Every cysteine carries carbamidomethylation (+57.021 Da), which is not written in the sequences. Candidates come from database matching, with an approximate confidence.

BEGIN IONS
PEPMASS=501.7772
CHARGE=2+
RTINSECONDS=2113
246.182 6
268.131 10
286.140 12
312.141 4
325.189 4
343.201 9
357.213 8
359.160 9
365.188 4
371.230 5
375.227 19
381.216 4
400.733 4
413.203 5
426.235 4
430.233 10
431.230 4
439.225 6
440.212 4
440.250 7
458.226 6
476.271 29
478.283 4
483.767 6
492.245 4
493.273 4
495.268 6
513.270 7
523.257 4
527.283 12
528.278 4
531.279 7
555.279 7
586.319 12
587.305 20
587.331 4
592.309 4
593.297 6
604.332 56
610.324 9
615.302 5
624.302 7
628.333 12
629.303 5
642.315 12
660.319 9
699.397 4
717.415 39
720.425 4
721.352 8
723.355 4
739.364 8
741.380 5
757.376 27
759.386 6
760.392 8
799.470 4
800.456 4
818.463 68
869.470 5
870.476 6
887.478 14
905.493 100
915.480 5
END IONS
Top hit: PSTIQTEVK
Reliability: 0.50
Other possibilities: PSTLQTEVK (prob. 0.50)
Ions assigned, assuming the first:
ion	m/z
y8	905.493
y7	818.463
y5	604.332
y6	717.415
y4	476.271
b7	757.376
y5-NH3	587.305
y3	375.227
y8-H2O	887.478
b5	527.283
b3	286.140
y5-H2O	586.319
b6	628.333
b3-H2O	268.131
int. STIQ	430.233
int. TIQ	343.201
b6-H2O	610.324
int. QTE	359.160
b7-H2O	739.364
y3-H2O	357.213
y2	246.182
int. QTEV	458.226
b4-H2O	381.216
y7-H2O	800.456
int. TIQ-H2O	325.189
y7-H2O^2	400.733

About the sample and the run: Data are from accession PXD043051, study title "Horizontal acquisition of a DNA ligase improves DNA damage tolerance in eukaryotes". The sample was taken from Adineta vaga. Experimental condition: material: whole animal soluble protein extract. Digestion enzyme: trypsin. The spectra were recorded on timsTOF Pro.